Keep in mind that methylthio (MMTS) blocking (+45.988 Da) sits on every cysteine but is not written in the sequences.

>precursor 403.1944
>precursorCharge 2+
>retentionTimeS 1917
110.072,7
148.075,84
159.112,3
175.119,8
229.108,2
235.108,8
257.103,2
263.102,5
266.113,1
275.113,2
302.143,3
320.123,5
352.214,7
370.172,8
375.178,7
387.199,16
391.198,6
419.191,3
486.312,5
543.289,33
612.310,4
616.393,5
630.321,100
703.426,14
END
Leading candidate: FSSPDPR - 85%
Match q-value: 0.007 | Source protein: EF-hand domain-containing protein (PSON_ATCC_30995.1.T0250023, A0A8S1LLA9) | Observed mass: 804.374 Da
Fragment assignments: 387.199 y3 | 370.172 y3-NH3 | 235.108 b2 | 175.119 y1 | 391.198 a4 | 419.191 b4

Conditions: This sample is of Paramecium triaurelia origin. Recorded for this sample: strain: 51; material: whole cells; time: about 1.5 h before onset of autogamy; extract: anti-FLAG immunoprecipitation. Proteins were cut into peptides with trypsin. The data come from LTQ Orbitrap Elite.